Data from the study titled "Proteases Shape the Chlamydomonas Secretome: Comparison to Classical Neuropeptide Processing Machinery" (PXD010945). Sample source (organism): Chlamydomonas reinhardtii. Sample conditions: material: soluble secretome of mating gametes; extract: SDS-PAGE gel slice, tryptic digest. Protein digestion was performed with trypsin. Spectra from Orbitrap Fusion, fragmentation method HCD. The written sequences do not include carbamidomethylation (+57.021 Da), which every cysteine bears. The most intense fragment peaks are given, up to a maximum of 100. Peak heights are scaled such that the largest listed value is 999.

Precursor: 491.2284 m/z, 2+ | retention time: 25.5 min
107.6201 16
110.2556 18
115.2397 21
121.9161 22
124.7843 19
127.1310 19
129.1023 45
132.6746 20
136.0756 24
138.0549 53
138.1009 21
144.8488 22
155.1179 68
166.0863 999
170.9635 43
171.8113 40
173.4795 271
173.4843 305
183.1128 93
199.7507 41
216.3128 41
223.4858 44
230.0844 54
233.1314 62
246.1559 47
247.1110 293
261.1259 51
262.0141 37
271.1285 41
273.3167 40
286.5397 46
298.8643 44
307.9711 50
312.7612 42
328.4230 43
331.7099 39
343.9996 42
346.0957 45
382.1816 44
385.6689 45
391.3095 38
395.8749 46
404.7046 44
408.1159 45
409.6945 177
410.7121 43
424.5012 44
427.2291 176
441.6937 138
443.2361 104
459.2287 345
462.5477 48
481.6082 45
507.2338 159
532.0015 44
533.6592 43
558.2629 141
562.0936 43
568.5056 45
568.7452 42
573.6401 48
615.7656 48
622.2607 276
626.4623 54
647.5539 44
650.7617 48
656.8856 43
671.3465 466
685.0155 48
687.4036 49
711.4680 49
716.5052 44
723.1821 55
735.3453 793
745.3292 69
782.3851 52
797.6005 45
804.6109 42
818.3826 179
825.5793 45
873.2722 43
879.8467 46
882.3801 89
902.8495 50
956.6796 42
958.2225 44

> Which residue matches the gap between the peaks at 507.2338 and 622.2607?
The gap equals 115.0269 and corresponds to aspartate (D), which has a residue mass of 115.0269.

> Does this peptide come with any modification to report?
Reportable modification: yes; oxidation on M2 and oxidation on M6.

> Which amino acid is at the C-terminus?
Residue: arginine (R).

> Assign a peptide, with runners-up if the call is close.
VM[Oxidation]LDNM[Oxidation]AR
Estimated confidence: very strong, 99%
Other candidates: none close

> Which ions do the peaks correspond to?
246.1559 y2, 507.2338 y4, 622.2607 y5, 735.3453 y6, 882.3801 y7, 441.6937 y7 2+, 247.1110 b2, 443.2361 y4-CH4SO, 558.2629 y5-CH4SO, 671.3465 y6-CH4SO, 818.3826 y7-CH4SO, 409.6945 y7-CH4SO 2+, 183.1128 b2-CH4SO, 459.2287 precursor-CH4SO 2+

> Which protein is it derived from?
Nicotinate-nucleotide pyrophosphorylase [carboxylating] (CHLRE_02g141200v5, A8J0N3), residues 243 to 250.

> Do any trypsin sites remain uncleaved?
There are none.

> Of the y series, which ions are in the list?
y2, y4, y5, y6 and y7.

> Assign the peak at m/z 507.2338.
The signal at m/z 507.2338 is annotated y4: the last 4 residues (NMAR), charge 1+.